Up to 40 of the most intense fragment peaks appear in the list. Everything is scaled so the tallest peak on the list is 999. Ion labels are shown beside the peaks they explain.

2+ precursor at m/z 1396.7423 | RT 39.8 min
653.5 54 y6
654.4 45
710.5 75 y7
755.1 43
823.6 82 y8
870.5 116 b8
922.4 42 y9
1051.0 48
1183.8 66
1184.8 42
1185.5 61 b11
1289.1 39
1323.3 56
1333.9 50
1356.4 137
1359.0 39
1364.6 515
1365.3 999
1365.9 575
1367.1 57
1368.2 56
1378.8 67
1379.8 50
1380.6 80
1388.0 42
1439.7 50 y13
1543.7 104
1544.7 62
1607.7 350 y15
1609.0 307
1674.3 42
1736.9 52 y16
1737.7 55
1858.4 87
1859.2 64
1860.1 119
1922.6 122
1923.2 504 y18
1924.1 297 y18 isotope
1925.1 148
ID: AQVEIITDGEEPAEM[Oxidation]IQVLGPKPALK [0.90]
Molecular formula: C123H206N30O41S
Bonds covered: 8 of 25
Source protein: Macrophage-capping protein (Capg, P24452)
Position in protein: 208-233
Organism: Mus musculus
Neutral mass: 2791.470 Da
Order taken from the database: A1-D8, G9-E10, P12-A13, E14-Q17, P21-K26

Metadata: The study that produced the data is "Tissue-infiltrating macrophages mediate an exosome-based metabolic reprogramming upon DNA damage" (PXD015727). Source organism: Mus musculus. The digest was prepared with trypsin. Measurements were performed with LTQ Orbitrap as the instrument. Fragment m/z values are accurate only to about 0.5.